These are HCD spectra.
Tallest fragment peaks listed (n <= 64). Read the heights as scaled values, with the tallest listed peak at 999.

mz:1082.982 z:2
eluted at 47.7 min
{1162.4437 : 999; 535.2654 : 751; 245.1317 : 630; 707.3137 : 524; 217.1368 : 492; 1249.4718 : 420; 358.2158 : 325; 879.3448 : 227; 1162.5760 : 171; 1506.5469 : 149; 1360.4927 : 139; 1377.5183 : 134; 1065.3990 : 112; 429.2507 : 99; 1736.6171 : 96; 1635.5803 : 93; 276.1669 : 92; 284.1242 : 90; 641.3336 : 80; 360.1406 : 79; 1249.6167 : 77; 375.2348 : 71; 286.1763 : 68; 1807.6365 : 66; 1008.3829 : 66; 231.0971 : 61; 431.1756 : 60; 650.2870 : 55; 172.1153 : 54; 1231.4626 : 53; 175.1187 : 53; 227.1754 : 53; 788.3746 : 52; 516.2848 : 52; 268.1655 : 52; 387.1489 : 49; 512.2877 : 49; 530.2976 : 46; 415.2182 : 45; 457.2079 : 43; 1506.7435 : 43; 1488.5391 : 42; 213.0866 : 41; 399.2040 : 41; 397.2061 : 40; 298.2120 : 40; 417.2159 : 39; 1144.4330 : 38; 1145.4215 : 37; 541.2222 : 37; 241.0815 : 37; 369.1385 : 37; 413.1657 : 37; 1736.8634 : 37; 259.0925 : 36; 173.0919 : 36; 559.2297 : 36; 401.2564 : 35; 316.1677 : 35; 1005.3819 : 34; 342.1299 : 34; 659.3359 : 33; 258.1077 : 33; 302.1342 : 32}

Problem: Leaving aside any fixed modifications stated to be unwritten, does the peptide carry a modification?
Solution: Yes. Reportable: deamidation on N16 and carbamidomethylation on C17.

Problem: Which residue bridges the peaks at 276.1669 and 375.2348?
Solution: Spacing 99.0679 -> valine (V), residue mass 99.0684.

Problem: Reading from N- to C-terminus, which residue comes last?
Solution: Arginine (R).

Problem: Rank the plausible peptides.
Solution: MLLATEEQSPGEGDGN[Deamidated]C[Carbamidomethyl]VTR - high

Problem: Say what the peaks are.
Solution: internal-AT 173.0919, y1 175.1187, internal-TE-H2O 213.0866, a2 217.1368, internal-LL 227.1754, internal-TE 231.0971, internal-EE-H2O 241.0815, b2 245.1317, internal-EQ 258.1077, internal-EE 259.0925, internal-LAT-H2O 268.1655, y2 276.1669, internal-PGE 284.1242, internal-LAT 286.1763, internal-LLA 298.2120, internal-ATE 302.1342, internal-TEE-H2O 342.1299, b3 358.2158, internal-TEE 360.1406, internal-EEQ-H2O 369.1385, y3 375.2348, internal-EEQ 387.1489, a4 401.2564, internal-LATE 415.2182, b4 429.2507, internal-ATEE 431.1756, b5-H2O 512.2877, b5 530.2976, y4 535.2654, b6-H2O 641.3336, y5 650.2870, b6 659.3359, y6 707.3137

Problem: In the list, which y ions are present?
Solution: y1, y2, y3, y4, y5 and y6.

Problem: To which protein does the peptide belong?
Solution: Ceruloplasmin (CP, P00450), residues 158 to 177.